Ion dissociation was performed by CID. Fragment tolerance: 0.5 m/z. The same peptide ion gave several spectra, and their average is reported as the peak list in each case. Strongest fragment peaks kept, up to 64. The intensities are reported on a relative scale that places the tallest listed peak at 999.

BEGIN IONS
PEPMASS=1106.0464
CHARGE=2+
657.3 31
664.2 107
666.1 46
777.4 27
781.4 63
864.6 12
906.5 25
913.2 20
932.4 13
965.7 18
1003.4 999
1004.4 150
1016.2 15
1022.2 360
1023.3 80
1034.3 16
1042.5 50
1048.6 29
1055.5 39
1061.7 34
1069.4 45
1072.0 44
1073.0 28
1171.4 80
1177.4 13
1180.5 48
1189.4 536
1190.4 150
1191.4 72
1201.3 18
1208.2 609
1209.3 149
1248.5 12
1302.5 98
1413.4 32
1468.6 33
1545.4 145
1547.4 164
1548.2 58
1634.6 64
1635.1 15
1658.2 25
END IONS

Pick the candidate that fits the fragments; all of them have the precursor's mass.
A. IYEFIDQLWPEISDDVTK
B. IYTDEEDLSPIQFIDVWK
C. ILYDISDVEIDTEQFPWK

IYEFIDQLWPEISDDVTK, listed as A.

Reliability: 99%
Annotation:
1003.4 y9
1208.2 b9
1189.4 y10
1022.2 b8
1547.4 b12
1209.3 b9 M+1
1545.4 y13
664.2 y6
1302.5 y11
1023.3 b8 M+1
1171.4 y10-18
1634.6 b13
781.4 b6
1180.5 a9
666.1 b5
1413.4 y12-17
777.4 y7
906.5 y8